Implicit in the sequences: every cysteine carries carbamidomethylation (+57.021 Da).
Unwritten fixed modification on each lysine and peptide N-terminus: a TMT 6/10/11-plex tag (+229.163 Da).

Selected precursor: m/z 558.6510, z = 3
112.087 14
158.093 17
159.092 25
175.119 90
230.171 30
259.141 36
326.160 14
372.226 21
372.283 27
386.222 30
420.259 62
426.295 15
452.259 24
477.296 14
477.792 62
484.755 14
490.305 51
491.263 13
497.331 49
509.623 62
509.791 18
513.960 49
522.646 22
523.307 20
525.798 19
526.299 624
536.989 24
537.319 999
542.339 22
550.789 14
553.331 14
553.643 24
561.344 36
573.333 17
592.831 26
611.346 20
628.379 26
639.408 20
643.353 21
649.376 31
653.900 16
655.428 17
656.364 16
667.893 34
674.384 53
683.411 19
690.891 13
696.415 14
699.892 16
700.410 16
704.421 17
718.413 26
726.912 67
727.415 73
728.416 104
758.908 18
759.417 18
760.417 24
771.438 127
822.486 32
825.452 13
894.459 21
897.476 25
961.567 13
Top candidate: M[Oxidation]LAWRPN[Deamidated]GILTR - 0.95
Mods: oxidation on M1 and deamidation on N7
Monoisotopic mass: 1672.9286 Da
Matched intensity: 47%
Backbone bonds with an ion: 7 of 11
Protein's organism: Chlamydomonas reinhardtii
Observed mass: 1672.931 Da
Fragment ions:
imm R-NH3 112.09
y1-NH3+ 158.09
imm W 159.09
y1+ 175.12
tag ion 230.17
y2-NH3+ 259.14
y3-NH3+ 372.23
y7++ 386.22
b2-CH4SO+ 426.30
b5++ 452.26
b3-CH4SO+ 497.33
prec-CH4SO+++ 537.32
y10++ 592.83
b9++ 643.35
y11++ 649.38
y6+ 674.38
b4-CH4SO+ 683.41
b10-H2O++ 690.89
b10++ 699.89
y7+ 771.44

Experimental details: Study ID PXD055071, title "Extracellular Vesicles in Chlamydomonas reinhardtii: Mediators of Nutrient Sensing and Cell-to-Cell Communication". Derived from Chlamydomonas reinhardtii. The sample: material: extracellular vesicles from culture medium. Protease for the digest: trypsin. Spectra were recorded on Orbitrap Fusion using HCD fragmentation.